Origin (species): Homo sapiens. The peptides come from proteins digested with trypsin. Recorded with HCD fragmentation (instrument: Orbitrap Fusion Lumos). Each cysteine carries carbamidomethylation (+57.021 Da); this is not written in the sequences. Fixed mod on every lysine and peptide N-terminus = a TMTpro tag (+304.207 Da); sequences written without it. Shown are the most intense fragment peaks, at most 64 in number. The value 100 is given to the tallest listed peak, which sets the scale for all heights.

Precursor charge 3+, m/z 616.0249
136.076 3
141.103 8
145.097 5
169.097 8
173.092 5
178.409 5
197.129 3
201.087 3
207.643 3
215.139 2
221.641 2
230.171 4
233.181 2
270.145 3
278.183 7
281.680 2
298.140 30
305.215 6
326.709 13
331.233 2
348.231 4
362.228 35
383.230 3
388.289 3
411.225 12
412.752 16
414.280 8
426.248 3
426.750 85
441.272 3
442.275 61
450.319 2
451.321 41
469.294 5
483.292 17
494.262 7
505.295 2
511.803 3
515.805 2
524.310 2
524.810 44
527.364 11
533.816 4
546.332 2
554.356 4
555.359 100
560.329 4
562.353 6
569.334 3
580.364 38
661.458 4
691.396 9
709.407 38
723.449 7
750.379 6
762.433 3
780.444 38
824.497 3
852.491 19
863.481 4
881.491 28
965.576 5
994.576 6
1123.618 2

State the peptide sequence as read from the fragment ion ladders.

The precursor at m/z 616.0249 with charge 3+ has a neutral mass of 1845.053 Da.

The y ladder begins at 19.018 (water plus a proton) and is read from the C-terminus:
y1 451.321: +432.303 = K(+304.21)
y2 580.364: +129.043 = E
y3 709.407: +129.043 = E
y4 780.444: +71.037 = A
y5 881.491: +101.047 = T
y6 994.576: +113.085 = L/I
y7 1123.618: +129.042 = E
Delta (MH+ - last y): 722.44 = an open gap

b series (read from the N-terminus; start 1.007, a proton):
b1 442.275: +441.268 = H with the terminal +304.21
b2 555.359: +113.084 = L/I
b4 723.449: +168.090 = a gap consistent with A + P
b5 852.491: +129.042 = E
b6 965.576: +113.085 = L/I

Sequence with mass gaps: HL[gap 168.090]ELTAEEK. L is written for L/I.

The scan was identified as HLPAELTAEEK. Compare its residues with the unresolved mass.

Gap 168.090 -> PA (168.090)
The peptide's calculated mass is 1845.049 Da.

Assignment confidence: secure, 99%
Matched peaks:
  555.359 b2
  426.750 b5 2+
  442.275 b1
  524.810 b7-H2O 2+
  451.321 y1
  580.364 y2
  780.444 y4
  709.407 y3
  362.228 b4 2+
  298.140 internal-PAE
  881.491 y5
  852.491 b5
  483.292 b6 2+
  326.709 b3 2+
  411.225 internal-LPAE
  527.364 a2
  691.396 y3-H2O
  414.280 a1
  169.097 internal-PA
  141.103 internal-PA-CO
  278.183 b2 2+
  723.449 b4
  562.353 y2-H2O
  305.215 whole tag
  994.576 y6
  145.097 internal-TA-CO
  965.576 b6
  173.092 internal-TA
  533.816 b7 2+
  863.481 y5-H2O
  560.329 b8-H2O 2+
  569.334 b8 2+
  762.433 y4-H2O
  201.087 internal-AE
  824.497 a5
  197.129 internal-LT-H2O
  281.680 y2-H2O 2+
  1123.618 y7
  215.139 internal-LT
  221.641 b1 2+